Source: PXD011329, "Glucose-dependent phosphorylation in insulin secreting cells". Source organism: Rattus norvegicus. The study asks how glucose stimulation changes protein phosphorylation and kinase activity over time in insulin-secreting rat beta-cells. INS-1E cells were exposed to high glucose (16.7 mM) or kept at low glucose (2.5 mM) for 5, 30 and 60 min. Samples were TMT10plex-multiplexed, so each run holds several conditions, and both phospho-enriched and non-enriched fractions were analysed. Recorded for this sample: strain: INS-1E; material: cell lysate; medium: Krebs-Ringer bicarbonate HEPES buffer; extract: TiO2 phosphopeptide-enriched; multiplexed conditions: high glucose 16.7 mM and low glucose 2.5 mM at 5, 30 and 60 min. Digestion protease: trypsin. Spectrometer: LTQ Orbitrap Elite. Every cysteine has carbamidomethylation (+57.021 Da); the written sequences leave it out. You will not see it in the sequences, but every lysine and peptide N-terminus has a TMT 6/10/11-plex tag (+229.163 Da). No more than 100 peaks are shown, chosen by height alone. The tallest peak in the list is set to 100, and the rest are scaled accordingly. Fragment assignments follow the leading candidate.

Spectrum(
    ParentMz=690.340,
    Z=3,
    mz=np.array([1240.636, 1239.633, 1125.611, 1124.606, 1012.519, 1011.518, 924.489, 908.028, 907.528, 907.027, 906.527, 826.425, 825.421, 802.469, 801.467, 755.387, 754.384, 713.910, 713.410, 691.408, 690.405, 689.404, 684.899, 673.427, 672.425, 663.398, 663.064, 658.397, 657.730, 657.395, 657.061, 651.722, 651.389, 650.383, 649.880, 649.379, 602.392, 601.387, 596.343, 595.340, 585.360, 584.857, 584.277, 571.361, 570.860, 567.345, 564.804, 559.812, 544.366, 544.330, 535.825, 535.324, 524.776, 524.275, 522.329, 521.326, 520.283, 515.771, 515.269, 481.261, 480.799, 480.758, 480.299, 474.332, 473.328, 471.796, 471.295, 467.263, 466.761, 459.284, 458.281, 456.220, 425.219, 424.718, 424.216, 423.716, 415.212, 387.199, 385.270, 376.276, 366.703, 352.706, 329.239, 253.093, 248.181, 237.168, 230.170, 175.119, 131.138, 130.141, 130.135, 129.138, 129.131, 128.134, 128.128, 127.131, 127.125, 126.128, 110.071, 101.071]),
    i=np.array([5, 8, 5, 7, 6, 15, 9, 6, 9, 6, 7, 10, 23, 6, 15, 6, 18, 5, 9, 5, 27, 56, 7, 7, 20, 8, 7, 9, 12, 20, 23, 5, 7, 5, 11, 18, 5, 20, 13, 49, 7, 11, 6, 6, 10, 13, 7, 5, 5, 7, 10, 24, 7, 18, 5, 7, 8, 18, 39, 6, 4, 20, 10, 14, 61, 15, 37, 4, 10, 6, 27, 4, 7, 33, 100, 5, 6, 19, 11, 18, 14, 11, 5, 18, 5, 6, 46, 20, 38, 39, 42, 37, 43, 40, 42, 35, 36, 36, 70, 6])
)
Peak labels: 175.119: y1 +R; 387.199: y3 +PD; 329.239: b1 +V; 458.281: b2 +E; 595.340: b3 +H; 366.703: b4++ +H; 424.216: b5++ +D; 480.758: b6++ +L; 524.275: b7++ +S; 456.220: y4-H3PO4; 584.277: y5-H3PO4; 754.384: y7-H3PO4; 825.421: y8-H3PO4; 924.489: y9-H3PO4; 1011.518: y10-H3PO4; 1124.606: y11-H3PO4; 1239.633: y12-H3PO4; 415.212: b5-H2O++; 515.269: b7-H2O++; 564.804: b8-H2O++; 567.345: a3; 253.093: internal-HD; 101.071: imm(Q); 110.071: imm(H); 230.170: tag ion; 126.128: tag reporter; 127.125: tag reporter; 127.131: tag reporter; 128.128: tag reporter; 128.134: tag reporter; 129.131: tag reporter; 129.138: tag reporter; 130.135: tag reporter; 130.141: tag reporter; 131.138: tag reporter; 424.718: b5++ M+1; 425.219: b5++ M+2; 459.284: b2 M+1; 481.261: b6++ M+1; 515.771: b7-H2O++ M+1; 524.776: b7++ M+1; 596.343: b3 M+1; 755.387: y7-H3PO4 M+1; 826.425: y8-H3PO4 M+1; 1012.519: y10-H3PO4 M+1; 1125.611: y11-H3PO4 M+1; 1240.636: y12-H3PO4 M+1
Interpretation: VEHHDLSVAGLQS[Phospho]PDR
Match confidence: 99%
PTMs: phosphorylation on S13
Chemical formula: C82[13C]4H139N25[15N]O31P
Share of listed intensity explained: 62%
Source protein: Rho guanine nucleotide exchange factor 12 (Arhgef12, Q5BMA6)
Protein positions: 1164-1179
Protein's organism: Rattus norvegicus
Neutral mass: 2067.998 Da
Order not fixed by the main ion series: V8-S13, P14-D15